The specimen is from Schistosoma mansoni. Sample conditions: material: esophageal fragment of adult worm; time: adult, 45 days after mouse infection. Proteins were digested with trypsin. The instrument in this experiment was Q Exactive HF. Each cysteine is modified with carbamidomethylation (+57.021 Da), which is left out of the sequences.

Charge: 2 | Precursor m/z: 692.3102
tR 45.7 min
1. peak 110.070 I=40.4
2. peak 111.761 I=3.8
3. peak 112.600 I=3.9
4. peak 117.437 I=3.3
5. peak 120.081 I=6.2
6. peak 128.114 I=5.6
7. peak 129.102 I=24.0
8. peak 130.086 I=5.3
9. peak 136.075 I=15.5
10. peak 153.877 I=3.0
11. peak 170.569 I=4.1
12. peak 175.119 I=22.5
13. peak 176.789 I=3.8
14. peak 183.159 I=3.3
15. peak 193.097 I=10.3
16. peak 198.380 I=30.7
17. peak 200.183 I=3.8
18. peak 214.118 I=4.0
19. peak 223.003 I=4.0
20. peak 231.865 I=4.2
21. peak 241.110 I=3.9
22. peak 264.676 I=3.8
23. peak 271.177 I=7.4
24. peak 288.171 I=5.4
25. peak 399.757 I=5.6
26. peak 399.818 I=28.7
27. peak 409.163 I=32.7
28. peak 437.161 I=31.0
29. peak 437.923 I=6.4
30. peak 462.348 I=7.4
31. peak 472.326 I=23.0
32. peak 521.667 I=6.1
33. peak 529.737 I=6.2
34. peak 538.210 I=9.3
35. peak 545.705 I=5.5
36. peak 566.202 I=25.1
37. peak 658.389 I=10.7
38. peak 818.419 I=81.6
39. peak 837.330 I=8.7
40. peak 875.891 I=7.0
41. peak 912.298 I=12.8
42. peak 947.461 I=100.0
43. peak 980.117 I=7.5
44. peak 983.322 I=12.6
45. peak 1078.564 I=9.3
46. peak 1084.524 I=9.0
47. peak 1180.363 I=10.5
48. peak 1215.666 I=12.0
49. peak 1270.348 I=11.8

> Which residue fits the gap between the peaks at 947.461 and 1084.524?
It works out to 137.063, which fits histidine (H) (residue mass 137.059).

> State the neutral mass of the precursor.
Subtract 1.00728 from the m/z and multiply the result by 2: 1382.606 Da.

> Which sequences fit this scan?
(pyro)-QGMHECADAILR (confidence 99%)

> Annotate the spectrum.
H immonium (110.070); y1 (175.119); y2-17 (271.177); a4 (409.163); b4 (437.161); y4 (472.326); a5 (538.210); b5 (566.202); y6 (658.389); y7 (818.419); b8 (912.298); y8 (947.461); y9 (1084.524)

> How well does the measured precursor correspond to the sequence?
A theoretical m/z of 692.3108 puts the error at -0.9 ppm.